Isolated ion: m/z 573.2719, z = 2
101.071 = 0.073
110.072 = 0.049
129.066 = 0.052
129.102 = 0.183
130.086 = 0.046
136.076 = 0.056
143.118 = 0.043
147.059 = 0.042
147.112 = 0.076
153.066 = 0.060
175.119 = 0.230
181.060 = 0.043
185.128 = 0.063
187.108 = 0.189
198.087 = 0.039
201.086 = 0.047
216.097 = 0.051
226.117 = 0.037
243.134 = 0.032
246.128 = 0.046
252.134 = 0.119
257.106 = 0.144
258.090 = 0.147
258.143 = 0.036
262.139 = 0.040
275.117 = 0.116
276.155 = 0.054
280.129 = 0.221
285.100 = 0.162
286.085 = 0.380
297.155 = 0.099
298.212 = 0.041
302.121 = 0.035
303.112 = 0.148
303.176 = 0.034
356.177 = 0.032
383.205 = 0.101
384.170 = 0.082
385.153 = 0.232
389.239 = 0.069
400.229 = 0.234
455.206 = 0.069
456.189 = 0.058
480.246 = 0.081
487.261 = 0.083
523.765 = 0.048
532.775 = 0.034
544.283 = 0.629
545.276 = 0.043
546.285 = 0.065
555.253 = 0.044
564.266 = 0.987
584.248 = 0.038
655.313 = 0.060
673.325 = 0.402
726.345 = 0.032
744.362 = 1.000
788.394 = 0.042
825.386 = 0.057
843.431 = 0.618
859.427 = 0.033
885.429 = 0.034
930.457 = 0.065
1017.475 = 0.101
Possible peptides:
- QC(pam)VAEGSPQR	very likely
Calculated monoisotopic mass: 1144.5295 Da | Intensity explained: 69% | Residues whose order the peaks leave open: none
Identified fragments:
175.12 y1
303.18 y2
400.23 y3
487.26 y4
544.28 y5
673.33 y6
744.36 y7
843.43 y8
1017.48 y9
303.11 b2
383.21 y3-NH3
655.31 y6-H2O
726.35 y7-H2O
285.10 b2-H2O
286.09 b2-NH3
384.17 b3-H2O
385.15 b3-NH3
455.21 b4-H2O
456.19 b4-NH3
584.25 b5-H2O
101.07 a1
275.12 a2
564.27 prec-H2O^2
201.09 AE internal
226.12 PQ internal

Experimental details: The biological source of the sample is Mus musculus. Conditions of this sample: genotype: wild type; material: bladder; extract: integral membrane fraction (carbonate-extracted); time: adult. The proteins underwent trypsin digestion.